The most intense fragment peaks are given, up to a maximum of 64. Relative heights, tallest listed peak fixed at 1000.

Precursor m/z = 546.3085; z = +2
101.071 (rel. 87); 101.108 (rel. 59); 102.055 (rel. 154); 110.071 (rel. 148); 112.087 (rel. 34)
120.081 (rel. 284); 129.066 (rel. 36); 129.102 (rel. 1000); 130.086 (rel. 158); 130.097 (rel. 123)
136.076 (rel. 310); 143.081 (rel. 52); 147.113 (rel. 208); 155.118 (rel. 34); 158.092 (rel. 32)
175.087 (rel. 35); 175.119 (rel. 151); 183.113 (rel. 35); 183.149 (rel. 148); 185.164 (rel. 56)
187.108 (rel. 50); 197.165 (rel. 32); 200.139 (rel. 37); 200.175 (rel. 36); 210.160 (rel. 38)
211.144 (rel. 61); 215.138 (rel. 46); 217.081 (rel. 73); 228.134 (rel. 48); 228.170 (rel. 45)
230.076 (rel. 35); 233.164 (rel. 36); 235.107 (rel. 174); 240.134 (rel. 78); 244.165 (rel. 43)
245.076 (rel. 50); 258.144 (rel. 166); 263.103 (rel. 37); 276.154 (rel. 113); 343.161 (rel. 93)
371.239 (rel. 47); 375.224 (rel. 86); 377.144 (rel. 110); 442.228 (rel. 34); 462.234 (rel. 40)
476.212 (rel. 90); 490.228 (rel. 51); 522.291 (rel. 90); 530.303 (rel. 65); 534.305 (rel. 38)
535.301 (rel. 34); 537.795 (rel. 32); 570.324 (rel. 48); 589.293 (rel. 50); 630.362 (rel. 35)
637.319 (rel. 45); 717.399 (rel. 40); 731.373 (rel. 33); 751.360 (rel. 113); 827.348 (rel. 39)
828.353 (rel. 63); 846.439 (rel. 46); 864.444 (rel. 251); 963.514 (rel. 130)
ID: KVLQM(ox)TIDK
Est. probability: 0.99
Formula: C47H86N12O15S; Theoretical neutral mass: 1090.6056 Da; Precursor error: -2.9 ppm; Matched intensity: 40%; Backbone bonds with an ion: 5 of 8; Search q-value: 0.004; Source protein: Zinc finger protein swm (swm, Q9VIV2); Protein positions: 805-813; Measured neutral mass: 1090.602 Da; Specificity: one end was not made by the enzyme
Peak annotations:
101.071: imm(Q)
101.108: a1
129.102: y1-H2O
130.086: y1-NH3
147.113: y1
200.175: a2
210.160: b2-H2O
211.144: b2-NH3
228.170: b2
375.224: y3
490.228: int. LQM(ox)T
537.795: precursor-NH3++
717.399: b6
751.360: y6
846.439: y7-H2O
864.444: y7
963.514: y8

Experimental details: In terms of species, the sample is from Drosophila melanogaster. Proteins were digested with trypsin. Note that the data were acquired on Q Exactive with HCD fragmentation.